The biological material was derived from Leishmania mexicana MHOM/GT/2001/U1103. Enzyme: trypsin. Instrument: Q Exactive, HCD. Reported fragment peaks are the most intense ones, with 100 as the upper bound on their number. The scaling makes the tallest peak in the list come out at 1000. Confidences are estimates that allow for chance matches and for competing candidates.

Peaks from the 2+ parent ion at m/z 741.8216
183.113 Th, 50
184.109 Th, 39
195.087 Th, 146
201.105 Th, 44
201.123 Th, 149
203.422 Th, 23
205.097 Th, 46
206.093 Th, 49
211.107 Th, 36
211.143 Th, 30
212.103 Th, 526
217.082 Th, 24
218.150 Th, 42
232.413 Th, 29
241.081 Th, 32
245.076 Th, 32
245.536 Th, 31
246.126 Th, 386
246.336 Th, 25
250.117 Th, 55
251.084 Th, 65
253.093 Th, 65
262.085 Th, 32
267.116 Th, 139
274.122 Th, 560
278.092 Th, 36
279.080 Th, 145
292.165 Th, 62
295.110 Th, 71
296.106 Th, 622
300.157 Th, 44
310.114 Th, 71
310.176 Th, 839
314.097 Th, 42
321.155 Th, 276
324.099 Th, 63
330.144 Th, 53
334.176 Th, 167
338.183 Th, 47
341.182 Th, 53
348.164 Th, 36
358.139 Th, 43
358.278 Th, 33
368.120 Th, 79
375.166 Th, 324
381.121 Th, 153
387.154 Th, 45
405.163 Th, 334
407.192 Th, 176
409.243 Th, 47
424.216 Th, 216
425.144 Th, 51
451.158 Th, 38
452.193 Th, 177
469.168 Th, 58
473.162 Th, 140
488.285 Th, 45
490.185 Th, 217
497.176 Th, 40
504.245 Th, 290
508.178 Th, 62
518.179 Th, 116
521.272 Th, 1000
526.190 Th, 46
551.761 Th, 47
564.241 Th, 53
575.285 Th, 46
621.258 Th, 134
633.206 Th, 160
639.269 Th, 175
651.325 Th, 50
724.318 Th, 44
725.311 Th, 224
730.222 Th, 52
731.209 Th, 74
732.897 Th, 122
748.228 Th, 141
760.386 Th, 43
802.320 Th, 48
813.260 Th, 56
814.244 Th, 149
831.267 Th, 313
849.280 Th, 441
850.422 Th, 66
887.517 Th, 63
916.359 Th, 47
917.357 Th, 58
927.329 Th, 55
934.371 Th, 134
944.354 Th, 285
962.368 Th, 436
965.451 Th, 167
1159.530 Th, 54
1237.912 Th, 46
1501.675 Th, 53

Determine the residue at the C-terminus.
It is lysine (K).

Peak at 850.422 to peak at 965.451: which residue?
The distance between the peaks is 115.029, which fits the residue mass of aspartate (D), 115.027.

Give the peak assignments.
521.272: y4+
310.176: y2+
296.106: a2+
212.103: int(PN)
849.280: b7+
962.368: b8+
375.166: int(PNY)
831.267: b7-H2O+
504.245: y4-NH3+
944.354: b8-H2O+
490.185: a4+
424.216: y3+
407.192: y3-NH3+
965.451: y8+
633.206: b5+
381.121: b3+
195.087: int(GH)
748.228: b6+
934.371: a8+
518.179: b4+
368.120: int(HDD)
310.114: int(GHD)
850.422: y7+
253.093: int(HD)
324.099: b2+
292.165: y2-H2O+
469.168: int(HDDT)
1159.530: y10+
730.222: b6-H2O+
425.144: b7++
551.761: y9++
184.109: int(PN-CO)
211.143: int(LP)
217.082: int(DT)

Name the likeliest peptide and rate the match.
{"C[Carbamidomethyl]YGHDDTLPNYK": 0.99}

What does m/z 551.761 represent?
Assignment for m/z 551.761: y9++, i.e. the last 9 residues (HDDTLPNYK), charge 2+.

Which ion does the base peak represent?
That peak, m/z 521.272, is y4+: the last 4 residues (PNYK), charge 1+.

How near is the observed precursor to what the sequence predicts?
The computed m/z is 741.8195; the error is therefore +2.8 ppm.

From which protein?
Uncharacterized protein (LMXM_30_1670, E9B1W7), residues 47 to 58.